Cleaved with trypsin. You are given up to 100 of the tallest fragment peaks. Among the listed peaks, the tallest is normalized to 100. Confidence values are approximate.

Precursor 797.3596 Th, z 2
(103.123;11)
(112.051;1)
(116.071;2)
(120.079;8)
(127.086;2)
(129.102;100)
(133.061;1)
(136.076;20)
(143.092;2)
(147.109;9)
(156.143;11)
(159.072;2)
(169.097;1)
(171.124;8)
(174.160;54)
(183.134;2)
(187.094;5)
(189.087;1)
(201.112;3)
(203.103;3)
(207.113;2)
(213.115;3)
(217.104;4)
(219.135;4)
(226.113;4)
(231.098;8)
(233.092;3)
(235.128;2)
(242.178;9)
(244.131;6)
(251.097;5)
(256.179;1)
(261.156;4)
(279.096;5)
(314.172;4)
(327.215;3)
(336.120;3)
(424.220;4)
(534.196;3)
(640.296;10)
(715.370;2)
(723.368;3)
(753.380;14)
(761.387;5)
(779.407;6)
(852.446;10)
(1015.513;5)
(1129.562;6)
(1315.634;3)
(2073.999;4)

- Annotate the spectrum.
  261.16 y2+ +NK, 424.22 y3+ +Y, 640.30 y5+ +SE, 753.38 y6+ +L, 852.45 y7+ +V, 1015.51 y8+ +Y, 1129.56 y9+ +N, 279.10 b2+ +YD, 336.12 b3+ +G, 129.10 y1-H2O+, 244.13 y2-NH3+, 136.08 Imm-Y

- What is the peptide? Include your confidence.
  YDGENYVLSEYNK [confident, 99%]

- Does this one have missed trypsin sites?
  There are none.